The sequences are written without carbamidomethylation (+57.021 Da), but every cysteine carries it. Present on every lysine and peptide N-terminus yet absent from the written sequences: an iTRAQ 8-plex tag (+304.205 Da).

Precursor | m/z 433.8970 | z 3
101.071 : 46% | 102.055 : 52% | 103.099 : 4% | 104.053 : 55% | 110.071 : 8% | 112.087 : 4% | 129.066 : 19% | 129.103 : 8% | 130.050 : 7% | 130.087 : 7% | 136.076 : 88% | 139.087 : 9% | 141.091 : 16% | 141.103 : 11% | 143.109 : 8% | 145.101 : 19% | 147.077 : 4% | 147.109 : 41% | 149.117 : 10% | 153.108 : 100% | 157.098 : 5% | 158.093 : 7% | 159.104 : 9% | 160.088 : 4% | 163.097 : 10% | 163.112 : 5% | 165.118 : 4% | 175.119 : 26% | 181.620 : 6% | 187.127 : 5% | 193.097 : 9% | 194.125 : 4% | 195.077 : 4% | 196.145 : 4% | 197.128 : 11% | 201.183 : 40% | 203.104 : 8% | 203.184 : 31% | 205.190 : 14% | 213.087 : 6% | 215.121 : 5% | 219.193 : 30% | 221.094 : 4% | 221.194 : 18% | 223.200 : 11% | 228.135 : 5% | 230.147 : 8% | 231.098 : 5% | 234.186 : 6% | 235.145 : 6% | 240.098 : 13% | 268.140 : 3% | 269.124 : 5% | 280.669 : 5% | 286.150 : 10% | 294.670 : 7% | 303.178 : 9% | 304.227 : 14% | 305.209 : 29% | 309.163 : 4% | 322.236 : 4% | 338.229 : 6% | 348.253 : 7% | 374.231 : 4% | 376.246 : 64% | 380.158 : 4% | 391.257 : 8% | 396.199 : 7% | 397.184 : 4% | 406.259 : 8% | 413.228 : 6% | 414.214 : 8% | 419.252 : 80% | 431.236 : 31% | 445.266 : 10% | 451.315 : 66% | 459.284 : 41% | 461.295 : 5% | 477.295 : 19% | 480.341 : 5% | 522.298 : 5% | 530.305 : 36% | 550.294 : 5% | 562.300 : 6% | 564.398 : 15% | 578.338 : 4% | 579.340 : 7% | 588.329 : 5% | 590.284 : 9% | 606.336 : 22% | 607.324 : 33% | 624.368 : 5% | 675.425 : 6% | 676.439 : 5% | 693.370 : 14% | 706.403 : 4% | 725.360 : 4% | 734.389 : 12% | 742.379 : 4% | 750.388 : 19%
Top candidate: NMGYVQQR
Match confidence: very strong
Runners-up: none close
Precursor mass error: -1.3 ppm; Share of listed intensity explained: 33%; Bonds covered: 7 of 7; Organism: Capra hircus; Measured neutral mass: 1298.669 Da
Fragment matches: Q immonium at 101.071, M immonium at 104.053, R-NH3 immonium at 112.087, Y immonium at 136.076, y1-NH3 at 158.093, y1 at 175.119, y2-NH3 at 286.150, y2 at 303.178, a1 at 391.257, y3-H2O at 413.228, y3-NH3 at 414.214, b1 at 419.252, y3 at 431.236, a2 at 522.298, y4 at 530.305, b2 at 550.294, b3-NH3 at 590.284, b3 at 607.324, y5 at 693.370, y6 at 750.388

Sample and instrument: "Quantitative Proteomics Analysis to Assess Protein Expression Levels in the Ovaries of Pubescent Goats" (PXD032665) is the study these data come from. The sample was prepared from Capra hircus. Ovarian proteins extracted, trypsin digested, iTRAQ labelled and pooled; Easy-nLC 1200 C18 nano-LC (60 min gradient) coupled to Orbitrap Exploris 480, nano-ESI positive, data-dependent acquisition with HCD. Conditions of this sample: strain: Anhui white goat; material: ovary; itraq mix: prepubertal and pubertal ovaries. Enzyme: trypsin.